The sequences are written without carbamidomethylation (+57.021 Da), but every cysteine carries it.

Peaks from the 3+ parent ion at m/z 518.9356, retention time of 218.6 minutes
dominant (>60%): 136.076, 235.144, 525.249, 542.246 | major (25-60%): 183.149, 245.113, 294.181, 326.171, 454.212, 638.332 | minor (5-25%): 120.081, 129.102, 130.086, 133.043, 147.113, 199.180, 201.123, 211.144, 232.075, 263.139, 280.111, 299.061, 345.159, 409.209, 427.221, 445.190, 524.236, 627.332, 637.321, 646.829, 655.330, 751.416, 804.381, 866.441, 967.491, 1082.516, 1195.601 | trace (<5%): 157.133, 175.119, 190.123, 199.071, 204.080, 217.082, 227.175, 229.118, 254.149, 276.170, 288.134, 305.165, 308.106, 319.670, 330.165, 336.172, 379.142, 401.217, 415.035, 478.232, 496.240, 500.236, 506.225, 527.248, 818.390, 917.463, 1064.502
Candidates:
1. YVPLDTDLLACFK [99%]
Mods: only the fixed ones; Calculated monoisotopic mass: 1553.7800 Da; Mass error: +3.2 ppm; Intensity explained: 88%; Cleavages seen: 11 of 12; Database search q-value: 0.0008; Neutral mass: 1553.785 Da; Peptide ends: one end was not made by the enzyme
Marked peaks: 120.08 [imm. F], 129.10 [y1-H2O], 130.09 [y1-NH3], 133.04 [imm. C(cam)], 136.08 [imm. Y], 147.11 [y1], 183.15 [internal PL-CO], 199.07 [internal DT-H2O], 199.18 [internal LL-CO], 201.12 [internal LD-CO], 204.08 [internal AC-CO], 211.14 [internal PL], 217.08 [internal DT], 227.18 [internal LL], 229.12 [internal LD], 232.08 [internal AC], 235.14 [a2], 263.14 [b2], 276.17 [y2-H2O], 280.11 [internal CF-CO], 294.18 [y2], 308.11 [internal CF], 319.67 [y5²⁺], 326.17 [internal PLD], 330.17 [internal LDT], 345.16 [internal LAC], 379.14 [internal ACF], 427.22 [internal PLDT], 445.19 [internal LDTD], 454.21 [y3], 525.25 [y4], 542.25 [internal PLDTD], 638.33 [y5], 646.83 [y11²⁺], 655.33 [internal PLDTDL], 751.42 [y6], 804.38 [b7], 866.44 [y7], 917.46 [b8], 967.49 [y8], 1064.50 [y9-H2O], 1082.52 [y9], 1195.60 [y10]

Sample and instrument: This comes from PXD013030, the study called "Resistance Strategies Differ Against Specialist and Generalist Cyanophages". Conditions of this sample: organism: Synechococcus; treatment: cyanophage infection. The protein sample was treated with trypsin for digestion. Instrument: Q Exactive; fragmentation: HCD.